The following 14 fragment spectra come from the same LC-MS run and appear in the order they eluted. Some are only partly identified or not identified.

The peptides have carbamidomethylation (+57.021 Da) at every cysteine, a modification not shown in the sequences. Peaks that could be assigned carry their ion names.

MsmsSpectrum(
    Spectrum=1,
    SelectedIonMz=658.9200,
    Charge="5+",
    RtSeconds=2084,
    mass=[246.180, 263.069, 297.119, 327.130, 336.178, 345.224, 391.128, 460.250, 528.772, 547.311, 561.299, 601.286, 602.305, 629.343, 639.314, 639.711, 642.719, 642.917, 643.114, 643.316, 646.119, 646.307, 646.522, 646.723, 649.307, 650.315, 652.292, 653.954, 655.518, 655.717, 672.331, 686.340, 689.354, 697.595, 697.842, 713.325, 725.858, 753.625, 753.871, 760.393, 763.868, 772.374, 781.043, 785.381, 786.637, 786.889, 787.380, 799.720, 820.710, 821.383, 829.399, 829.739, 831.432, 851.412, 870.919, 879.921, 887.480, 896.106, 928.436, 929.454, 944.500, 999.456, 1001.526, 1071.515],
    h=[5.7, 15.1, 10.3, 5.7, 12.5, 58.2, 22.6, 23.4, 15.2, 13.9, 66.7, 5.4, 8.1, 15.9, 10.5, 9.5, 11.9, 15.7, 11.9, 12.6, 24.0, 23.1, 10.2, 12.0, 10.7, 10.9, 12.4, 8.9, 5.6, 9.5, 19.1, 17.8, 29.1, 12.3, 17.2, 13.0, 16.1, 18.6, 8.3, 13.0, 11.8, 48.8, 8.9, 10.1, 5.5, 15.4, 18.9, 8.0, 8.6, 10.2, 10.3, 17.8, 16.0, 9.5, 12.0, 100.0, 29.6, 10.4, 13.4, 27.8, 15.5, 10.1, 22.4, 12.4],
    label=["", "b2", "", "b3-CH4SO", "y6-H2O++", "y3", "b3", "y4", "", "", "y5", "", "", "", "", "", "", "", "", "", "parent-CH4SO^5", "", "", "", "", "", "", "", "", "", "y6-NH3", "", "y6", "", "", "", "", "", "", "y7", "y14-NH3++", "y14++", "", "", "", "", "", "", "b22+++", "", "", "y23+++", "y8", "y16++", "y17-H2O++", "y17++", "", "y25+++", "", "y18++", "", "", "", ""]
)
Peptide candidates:
- M[Oxidation]DQITAQKEEDKVGGTPSREQDAAQTDGLR (strong, 90%)

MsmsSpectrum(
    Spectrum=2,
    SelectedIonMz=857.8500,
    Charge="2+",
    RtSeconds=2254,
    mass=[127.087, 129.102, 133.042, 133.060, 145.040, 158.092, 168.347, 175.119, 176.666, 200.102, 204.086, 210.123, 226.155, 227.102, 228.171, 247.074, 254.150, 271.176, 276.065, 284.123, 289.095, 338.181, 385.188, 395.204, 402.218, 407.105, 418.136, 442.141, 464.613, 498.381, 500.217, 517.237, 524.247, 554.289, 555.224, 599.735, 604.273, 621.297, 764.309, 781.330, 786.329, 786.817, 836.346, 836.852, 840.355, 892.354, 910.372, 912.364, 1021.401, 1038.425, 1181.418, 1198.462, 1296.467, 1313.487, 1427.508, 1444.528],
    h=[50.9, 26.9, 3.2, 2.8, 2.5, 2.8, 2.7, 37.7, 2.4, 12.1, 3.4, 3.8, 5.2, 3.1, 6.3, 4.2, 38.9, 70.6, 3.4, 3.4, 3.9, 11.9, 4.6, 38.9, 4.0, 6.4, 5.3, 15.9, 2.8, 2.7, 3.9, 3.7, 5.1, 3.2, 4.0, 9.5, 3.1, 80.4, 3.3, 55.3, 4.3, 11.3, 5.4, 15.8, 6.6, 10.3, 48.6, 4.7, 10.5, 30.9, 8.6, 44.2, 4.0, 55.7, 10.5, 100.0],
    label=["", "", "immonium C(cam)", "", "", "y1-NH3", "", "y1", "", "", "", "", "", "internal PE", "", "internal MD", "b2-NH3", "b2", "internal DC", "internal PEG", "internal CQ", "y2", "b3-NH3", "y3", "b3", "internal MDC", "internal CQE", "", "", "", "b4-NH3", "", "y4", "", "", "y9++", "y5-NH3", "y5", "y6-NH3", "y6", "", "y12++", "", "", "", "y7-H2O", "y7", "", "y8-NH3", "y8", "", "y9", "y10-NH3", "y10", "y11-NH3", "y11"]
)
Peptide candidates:
- [Carbamyl]-VKMDCQECPEGYR (very strong, 99%)

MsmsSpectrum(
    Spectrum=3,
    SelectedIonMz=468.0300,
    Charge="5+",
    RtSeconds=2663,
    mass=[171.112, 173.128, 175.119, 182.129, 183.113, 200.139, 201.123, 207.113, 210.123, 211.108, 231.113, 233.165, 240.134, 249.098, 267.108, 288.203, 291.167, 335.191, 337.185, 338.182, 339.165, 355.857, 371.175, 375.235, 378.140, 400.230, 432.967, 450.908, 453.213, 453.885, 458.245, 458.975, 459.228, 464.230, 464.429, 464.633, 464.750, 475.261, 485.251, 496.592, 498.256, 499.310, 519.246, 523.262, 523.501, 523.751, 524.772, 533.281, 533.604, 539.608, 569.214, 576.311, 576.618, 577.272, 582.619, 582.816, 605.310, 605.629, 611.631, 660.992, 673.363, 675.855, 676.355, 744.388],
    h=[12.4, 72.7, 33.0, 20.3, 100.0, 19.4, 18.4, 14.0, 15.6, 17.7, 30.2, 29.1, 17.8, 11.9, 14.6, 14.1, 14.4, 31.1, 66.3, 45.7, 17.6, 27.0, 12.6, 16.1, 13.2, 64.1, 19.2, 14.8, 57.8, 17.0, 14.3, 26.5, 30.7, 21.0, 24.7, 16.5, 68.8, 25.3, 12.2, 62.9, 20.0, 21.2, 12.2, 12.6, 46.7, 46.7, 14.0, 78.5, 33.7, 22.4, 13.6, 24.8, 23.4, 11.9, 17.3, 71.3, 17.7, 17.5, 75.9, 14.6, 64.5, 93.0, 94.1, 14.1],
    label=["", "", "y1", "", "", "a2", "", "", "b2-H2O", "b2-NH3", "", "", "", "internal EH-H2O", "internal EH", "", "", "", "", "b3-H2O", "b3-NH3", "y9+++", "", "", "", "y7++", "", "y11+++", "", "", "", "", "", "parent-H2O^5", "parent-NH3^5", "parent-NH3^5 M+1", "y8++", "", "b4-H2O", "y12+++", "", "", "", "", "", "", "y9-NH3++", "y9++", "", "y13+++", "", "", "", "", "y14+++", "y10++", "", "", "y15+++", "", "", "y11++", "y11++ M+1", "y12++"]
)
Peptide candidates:
- QVQFSEEHWVHESGRPVQR isolated at M+1 (weak, 60%)
- Q[Deamidated]VQFSEEHWVHESGRPVQR (very weak, 20%)
- QVQ[Deamidated]FSEEHWVHESGRPVQR (very weak, 10%)

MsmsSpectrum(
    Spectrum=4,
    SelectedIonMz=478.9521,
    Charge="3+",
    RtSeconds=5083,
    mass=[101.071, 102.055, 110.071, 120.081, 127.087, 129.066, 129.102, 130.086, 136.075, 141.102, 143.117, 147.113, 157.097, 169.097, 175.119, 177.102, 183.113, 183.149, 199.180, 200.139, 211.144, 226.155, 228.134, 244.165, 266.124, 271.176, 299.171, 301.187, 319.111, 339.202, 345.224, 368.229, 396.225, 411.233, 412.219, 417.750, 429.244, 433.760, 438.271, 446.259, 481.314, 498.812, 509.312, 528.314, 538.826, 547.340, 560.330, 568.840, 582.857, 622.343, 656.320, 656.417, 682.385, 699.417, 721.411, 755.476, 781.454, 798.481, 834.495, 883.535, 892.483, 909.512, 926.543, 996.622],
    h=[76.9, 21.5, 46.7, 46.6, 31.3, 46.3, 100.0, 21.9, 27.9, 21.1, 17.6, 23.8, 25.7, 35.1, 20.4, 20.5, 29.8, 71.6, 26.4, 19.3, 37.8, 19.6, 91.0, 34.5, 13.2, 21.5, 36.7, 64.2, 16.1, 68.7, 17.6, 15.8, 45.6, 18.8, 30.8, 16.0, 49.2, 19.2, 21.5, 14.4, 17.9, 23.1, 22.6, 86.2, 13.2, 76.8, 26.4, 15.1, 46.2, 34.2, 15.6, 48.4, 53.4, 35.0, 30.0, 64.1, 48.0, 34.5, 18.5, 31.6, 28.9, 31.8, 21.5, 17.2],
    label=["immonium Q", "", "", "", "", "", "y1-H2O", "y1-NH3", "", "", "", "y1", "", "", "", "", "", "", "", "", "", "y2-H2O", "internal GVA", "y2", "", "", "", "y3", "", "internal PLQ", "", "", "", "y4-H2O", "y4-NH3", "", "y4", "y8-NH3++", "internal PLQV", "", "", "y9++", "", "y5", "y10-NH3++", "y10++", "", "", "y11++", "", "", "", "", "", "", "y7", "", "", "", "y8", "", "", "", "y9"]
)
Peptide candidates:
- [Carbamyl]-AGVAPLQVKVQGPK (strong, 95%)

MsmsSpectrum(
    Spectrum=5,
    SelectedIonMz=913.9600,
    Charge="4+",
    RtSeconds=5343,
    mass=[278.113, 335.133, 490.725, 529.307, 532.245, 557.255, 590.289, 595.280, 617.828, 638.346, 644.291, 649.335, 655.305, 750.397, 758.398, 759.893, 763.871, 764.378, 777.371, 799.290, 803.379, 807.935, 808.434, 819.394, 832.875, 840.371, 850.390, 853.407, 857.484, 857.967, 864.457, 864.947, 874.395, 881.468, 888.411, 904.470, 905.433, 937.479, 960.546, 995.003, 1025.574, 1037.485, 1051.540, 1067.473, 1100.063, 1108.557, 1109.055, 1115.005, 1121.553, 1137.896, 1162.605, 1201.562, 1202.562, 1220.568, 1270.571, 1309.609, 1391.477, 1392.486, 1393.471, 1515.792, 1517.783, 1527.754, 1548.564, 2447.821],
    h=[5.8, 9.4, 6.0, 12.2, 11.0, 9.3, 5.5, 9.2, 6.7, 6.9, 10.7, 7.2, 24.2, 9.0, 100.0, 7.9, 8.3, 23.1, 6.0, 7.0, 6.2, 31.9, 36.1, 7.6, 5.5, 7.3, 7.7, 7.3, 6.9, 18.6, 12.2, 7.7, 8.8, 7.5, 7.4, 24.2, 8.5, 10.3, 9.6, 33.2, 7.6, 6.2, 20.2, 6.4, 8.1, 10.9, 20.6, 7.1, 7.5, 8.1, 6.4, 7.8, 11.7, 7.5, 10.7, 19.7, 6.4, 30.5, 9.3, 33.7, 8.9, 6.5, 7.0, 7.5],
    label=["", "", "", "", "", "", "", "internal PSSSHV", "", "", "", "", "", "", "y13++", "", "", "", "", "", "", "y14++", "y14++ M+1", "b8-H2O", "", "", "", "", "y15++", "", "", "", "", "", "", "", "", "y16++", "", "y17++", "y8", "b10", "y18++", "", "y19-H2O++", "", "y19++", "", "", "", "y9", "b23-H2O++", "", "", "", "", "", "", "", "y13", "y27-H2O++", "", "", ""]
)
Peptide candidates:
- IEPSSSHVAEGQTLDLN[Deamidated]CVVPGQAHAQVTWHKR (strong, 85%)

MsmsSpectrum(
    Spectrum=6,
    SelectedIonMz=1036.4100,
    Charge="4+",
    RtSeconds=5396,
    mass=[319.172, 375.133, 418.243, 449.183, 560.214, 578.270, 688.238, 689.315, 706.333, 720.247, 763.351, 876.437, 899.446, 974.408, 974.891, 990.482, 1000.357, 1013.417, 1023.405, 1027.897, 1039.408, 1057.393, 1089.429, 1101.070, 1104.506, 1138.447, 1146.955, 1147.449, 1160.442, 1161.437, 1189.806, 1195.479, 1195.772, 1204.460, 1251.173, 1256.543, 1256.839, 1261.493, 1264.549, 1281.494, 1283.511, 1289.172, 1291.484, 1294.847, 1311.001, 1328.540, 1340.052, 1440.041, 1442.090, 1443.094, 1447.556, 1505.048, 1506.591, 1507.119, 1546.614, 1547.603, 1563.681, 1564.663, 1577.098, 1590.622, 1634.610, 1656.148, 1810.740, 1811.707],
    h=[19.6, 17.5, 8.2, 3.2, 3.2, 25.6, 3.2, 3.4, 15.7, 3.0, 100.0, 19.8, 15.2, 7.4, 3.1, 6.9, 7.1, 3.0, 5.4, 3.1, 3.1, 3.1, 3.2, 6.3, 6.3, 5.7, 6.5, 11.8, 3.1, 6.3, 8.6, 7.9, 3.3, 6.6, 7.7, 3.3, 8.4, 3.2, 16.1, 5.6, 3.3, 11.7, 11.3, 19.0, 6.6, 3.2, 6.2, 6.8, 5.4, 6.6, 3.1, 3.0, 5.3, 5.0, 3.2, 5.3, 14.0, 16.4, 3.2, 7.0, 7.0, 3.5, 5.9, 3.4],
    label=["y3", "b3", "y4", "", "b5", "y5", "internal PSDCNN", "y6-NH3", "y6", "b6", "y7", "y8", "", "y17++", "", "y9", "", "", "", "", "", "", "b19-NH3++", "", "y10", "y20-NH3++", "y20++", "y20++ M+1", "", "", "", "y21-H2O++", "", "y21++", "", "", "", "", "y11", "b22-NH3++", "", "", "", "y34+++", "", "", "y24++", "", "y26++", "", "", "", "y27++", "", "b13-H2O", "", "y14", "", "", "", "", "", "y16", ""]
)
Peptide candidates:
- CVDGQCICHEGFTGLDCGQHSCPSDCNNLGQCVSGR isolated at M+1 (strong, 90%)

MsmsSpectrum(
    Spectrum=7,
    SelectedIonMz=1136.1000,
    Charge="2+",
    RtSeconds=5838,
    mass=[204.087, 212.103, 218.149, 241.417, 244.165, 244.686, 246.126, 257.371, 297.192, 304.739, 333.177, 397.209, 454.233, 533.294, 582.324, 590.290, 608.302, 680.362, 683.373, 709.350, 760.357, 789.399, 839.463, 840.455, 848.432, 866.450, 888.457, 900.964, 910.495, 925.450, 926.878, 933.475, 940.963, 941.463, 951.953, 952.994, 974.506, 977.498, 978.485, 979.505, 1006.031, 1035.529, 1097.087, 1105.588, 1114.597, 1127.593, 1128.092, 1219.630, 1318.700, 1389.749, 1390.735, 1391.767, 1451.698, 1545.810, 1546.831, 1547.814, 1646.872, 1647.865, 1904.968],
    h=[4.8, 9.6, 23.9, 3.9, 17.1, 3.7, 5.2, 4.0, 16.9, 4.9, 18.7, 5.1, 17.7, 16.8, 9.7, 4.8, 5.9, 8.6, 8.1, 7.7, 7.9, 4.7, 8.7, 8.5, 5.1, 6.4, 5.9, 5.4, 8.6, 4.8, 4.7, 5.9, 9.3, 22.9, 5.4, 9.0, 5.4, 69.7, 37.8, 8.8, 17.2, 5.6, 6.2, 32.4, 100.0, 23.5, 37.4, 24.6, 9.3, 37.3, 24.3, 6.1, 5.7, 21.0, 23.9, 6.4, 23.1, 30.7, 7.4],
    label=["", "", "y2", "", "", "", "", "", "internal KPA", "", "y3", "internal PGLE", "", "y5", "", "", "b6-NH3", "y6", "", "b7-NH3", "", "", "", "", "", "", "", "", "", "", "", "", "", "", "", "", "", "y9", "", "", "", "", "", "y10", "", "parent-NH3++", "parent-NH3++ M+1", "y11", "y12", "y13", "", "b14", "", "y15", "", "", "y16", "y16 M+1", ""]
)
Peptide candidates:
- [Carbamyl]-GPGLEKTGVAVNKPAEFTVDAK (moderate, 70%)
- GPGLEK[Carbamyl]TGVAVNKPAEFTVDAK (very weak, 30%)

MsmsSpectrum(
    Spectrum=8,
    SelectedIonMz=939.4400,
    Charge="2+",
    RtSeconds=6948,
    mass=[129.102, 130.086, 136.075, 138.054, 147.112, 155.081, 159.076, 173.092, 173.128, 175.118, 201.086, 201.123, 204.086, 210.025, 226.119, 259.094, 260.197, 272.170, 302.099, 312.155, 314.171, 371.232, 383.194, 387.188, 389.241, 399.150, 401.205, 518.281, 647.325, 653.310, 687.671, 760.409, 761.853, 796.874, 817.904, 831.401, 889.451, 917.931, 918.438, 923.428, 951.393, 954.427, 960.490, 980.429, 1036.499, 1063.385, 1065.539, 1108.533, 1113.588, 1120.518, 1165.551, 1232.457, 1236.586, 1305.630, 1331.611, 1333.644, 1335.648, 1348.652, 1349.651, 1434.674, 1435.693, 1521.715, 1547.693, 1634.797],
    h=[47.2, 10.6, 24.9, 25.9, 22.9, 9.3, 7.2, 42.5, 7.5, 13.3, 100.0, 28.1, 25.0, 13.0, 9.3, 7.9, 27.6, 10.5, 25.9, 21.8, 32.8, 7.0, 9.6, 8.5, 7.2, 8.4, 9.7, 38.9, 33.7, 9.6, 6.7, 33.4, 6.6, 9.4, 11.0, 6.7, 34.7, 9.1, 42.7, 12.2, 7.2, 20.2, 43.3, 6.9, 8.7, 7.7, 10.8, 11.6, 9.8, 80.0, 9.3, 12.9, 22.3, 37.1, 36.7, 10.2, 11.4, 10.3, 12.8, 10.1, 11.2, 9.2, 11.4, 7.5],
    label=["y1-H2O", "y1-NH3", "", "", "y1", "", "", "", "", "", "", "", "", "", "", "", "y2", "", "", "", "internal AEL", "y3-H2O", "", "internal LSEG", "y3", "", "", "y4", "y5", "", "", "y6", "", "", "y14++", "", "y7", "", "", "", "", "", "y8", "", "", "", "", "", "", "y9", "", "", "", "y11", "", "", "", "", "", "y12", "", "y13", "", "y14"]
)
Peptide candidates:
- [Carbamyl]-AELSEGKCAELEEELK (strong, 95%)
- AELSEGK[Carbamyl]CAELEEELK (very weak, 5%)

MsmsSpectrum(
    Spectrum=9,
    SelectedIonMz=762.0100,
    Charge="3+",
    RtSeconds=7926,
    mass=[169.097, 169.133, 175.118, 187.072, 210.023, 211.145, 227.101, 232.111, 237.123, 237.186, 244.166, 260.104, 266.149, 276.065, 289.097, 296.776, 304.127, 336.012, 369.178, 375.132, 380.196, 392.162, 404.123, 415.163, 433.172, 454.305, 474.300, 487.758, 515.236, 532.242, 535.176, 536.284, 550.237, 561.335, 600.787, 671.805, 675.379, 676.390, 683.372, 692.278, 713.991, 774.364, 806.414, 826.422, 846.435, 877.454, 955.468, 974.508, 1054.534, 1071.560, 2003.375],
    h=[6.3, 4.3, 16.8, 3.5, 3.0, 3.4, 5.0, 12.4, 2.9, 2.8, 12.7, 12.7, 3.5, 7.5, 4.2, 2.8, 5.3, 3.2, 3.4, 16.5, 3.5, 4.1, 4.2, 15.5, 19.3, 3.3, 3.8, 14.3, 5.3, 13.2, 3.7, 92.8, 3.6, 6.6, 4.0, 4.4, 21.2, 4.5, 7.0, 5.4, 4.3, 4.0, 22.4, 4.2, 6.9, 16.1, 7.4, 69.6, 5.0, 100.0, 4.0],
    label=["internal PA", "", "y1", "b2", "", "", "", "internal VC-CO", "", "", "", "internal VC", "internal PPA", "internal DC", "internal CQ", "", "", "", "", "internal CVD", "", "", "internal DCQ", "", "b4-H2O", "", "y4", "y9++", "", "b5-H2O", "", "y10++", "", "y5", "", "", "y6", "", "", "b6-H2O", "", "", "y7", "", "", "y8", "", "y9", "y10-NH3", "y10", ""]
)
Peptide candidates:
- EGYTVCVDCQPPAMNSVSLR isolated at M+1 (strong, 85%)
- EGYTVCVDCQ[Deamidated]PPAMNSVSLR (very weak, 5%)

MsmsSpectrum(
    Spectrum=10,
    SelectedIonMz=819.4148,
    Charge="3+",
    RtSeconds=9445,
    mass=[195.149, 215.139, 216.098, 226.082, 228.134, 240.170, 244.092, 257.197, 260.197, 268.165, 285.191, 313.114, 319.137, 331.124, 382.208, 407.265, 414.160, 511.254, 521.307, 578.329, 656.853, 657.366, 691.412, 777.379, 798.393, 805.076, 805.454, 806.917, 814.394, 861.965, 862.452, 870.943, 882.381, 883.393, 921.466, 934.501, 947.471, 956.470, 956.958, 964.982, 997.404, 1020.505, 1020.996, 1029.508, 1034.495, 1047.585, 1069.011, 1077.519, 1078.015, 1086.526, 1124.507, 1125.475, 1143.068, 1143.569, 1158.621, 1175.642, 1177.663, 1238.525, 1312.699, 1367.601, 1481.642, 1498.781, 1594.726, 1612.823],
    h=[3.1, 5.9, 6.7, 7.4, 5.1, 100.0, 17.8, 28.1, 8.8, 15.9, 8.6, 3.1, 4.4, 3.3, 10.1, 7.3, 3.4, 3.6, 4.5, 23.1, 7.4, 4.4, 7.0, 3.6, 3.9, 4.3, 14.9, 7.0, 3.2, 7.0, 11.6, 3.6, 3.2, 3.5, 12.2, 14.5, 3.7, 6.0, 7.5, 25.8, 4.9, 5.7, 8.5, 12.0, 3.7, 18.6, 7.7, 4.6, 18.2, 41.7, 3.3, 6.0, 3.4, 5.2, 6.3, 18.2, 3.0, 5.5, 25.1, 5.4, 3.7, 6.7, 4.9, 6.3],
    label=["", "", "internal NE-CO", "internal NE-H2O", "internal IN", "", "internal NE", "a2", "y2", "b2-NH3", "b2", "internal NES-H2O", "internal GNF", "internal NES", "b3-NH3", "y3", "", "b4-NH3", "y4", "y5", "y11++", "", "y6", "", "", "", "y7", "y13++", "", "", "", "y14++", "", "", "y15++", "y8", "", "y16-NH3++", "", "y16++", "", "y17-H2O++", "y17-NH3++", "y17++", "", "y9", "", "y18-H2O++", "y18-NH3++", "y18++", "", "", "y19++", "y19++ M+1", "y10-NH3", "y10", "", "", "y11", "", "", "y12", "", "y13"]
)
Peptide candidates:
- [Carbamyl]-KINESTQNWHQLENIGNFIK (very strong, 99%)

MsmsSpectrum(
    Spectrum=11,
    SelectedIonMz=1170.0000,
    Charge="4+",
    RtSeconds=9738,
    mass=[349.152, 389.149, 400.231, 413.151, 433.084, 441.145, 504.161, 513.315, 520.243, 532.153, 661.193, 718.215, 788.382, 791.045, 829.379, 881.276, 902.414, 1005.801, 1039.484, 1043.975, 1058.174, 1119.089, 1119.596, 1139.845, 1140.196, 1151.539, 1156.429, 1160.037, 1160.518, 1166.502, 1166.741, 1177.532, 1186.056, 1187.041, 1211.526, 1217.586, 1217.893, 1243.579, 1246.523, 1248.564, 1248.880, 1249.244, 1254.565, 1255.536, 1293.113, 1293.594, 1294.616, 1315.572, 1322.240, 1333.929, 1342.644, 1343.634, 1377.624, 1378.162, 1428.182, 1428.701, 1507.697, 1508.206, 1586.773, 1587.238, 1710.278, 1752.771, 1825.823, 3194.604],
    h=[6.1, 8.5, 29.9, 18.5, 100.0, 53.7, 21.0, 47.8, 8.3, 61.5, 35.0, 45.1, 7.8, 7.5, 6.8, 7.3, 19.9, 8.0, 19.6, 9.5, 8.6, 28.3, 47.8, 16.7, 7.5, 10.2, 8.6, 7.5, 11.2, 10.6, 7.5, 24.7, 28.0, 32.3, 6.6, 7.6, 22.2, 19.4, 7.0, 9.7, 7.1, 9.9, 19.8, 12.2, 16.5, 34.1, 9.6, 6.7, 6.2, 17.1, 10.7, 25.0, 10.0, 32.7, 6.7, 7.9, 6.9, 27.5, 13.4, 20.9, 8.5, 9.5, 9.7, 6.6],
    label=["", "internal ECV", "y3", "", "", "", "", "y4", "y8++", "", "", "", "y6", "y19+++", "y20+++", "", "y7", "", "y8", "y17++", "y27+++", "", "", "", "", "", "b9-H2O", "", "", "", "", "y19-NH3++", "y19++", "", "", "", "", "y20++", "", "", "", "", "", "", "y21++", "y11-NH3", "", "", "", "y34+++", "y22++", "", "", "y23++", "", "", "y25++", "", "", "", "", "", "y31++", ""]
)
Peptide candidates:
- CECVEGYQ[Deamidated]FSDEGTCVAVVDQRPINYCETGLHNCDIPQR (moderate, 65%)
- CECVEGYQFSDEGTCVAVVDQRPINYCETGLHNCDIPQR isolated at M+1 (very weak, 25%)

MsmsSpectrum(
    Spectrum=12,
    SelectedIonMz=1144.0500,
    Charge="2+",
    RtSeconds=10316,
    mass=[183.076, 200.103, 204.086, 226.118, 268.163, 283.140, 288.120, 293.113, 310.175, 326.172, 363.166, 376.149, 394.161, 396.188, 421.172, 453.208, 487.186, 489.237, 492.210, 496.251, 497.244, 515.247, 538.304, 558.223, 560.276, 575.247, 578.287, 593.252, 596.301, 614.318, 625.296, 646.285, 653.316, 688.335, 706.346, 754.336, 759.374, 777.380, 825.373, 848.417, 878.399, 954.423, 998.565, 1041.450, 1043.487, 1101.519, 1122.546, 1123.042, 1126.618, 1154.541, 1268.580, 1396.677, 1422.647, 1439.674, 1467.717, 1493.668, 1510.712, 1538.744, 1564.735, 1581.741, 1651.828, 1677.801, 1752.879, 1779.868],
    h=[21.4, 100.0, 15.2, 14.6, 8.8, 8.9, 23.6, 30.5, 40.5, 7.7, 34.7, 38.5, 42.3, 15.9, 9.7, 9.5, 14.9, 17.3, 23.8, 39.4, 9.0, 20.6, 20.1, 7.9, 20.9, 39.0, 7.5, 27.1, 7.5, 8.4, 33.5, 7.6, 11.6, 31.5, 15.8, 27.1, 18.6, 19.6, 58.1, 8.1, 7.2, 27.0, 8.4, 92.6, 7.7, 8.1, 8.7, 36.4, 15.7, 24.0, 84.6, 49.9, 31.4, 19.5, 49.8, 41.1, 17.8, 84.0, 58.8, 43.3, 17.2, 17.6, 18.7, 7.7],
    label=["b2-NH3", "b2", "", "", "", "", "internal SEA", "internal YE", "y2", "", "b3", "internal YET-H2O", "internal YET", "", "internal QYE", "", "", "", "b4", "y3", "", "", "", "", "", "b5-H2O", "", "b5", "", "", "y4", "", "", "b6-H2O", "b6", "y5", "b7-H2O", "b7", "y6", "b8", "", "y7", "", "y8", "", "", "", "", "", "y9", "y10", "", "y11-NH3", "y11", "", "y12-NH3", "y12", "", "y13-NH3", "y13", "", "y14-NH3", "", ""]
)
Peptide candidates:
- AQYETIAAK[Carbamyl]NISEAEEWYK (very strong, 99%)

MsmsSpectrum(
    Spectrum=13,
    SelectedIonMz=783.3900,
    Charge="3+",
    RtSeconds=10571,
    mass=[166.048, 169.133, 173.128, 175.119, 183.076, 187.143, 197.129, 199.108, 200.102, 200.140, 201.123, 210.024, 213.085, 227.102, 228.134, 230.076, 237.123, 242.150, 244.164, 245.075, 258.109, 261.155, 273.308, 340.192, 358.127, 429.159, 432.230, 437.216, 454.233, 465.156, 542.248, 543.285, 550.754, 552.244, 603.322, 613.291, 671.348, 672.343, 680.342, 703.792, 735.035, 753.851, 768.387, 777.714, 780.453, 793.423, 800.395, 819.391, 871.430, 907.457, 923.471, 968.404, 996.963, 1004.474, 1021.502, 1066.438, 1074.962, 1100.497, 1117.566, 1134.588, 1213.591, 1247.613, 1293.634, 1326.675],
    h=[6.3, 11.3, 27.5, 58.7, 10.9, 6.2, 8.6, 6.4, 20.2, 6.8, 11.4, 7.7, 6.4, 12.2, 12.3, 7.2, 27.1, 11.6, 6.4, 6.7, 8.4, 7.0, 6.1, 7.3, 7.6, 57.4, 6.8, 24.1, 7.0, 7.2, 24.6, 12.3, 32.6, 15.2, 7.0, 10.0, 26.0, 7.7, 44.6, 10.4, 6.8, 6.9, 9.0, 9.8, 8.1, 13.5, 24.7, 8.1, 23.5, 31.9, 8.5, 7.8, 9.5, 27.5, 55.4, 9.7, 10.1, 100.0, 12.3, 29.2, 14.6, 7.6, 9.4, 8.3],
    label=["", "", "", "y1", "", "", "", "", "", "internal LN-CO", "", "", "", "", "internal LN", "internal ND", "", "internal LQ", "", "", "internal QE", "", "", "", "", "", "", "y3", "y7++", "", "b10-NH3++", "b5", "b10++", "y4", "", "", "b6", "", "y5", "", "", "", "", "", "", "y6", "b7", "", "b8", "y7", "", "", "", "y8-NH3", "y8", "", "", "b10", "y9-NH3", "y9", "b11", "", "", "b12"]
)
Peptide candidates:
- GRDTLQEANDILNNLKDFDR isolated at M+1 (strong, 90%)

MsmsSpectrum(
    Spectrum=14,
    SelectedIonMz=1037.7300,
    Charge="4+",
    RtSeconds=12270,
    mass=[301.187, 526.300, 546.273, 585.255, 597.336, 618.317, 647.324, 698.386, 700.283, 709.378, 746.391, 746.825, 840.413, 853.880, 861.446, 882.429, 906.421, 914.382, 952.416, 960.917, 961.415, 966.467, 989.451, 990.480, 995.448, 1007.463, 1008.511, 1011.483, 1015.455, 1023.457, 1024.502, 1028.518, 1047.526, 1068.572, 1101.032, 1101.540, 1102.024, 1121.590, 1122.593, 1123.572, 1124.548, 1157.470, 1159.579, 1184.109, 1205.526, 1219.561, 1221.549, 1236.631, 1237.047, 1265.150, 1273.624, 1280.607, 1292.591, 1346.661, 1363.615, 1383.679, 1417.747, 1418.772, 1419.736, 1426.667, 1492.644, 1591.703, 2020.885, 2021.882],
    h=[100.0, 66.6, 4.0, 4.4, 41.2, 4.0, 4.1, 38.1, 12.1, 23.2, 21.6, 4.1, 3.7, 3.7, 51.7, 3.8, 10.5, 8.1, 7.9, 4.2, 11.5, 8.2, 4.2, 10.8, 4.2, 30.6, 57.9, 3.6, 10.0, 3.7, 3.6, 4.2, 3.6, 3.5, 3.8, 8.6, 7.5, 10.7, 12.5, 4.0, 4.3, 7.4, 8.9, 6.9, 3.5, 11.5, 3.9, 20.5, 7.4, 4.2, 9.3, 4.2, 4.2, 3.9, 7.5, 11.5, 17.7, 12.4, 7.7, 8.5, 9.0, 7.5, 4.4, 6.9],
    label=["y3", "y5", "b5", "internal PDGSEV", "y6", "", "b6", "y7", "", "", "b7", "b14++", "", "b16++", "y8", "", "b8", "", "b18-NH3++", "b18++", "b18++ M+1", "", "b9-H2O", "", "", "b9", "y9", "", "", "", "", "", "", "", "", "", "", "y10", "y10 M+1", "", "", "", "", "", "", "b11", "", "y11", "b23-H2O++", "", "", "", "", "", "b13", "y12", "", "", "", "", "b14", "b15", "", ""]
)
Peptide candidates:
- GKVTCTVCTPDGSEVDVDVVENEDGTFDIFYTAPQPGK isolated at M+1 (moderate, 70%)
- GKVTCTVCTPDGSEVDVDVVEN[Deamidated]EDGTFDIFYTAPQPGK (very weak, 20%)

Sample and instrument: The biological source of the sample is Homo sapiens. Experimental condition: material: saphenous vein tissue; clinical group: varicose vein; extract: 4 M guanidine hydrochloride extract. The peptides result from digestion with trypsin. The experiment used HCD for fragmentation.